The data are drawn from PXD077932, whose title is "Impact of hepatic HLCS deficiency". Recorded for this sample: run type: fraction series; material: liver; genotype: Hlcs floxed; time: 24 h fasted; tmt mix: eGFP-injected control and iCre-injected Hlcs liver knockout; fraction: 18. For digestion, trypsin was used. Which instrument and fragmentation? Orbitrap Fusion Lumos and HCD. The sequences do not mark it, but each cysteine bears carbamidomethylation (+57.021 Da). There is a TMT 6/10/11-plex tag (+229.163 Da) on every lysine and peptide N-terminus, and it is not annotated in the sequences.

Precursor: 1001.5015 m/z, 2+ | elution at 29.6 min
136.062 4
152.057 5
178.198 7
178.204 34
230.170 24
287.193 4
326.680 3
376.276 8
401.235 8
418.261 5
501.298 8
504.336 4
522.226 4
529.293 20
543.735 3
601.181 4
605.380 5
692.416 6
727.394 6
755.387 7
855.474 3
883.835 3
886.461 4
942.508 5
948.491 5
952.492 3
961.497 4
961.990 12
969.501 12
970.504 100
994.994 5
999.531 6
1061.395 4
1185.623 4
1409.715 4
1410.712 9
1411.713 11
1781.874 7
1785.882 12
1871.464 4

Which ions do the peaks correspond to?
376.276 = y1, 504.336 = y2, 605.380 = y3, 692.416 = y4, 855.474 = y5, 942.508 = y6, 287.193 = b1, 401.235 = b2, 529.293 = b3, 755.387 = b5, 1409.715 = y11-CH4SO, 501.298 = a3, 727.394 = a5, 969.501 = p-CH4SO^2+, 230.170 = tag ion

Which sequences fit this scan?
GNQPEGTM(+15.99)SYSTQK, secure

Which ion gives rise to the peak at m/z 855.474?
The annotation at m/z 855.474 is y5, which stands for the last 5 residues (YSTQK), charge 1+.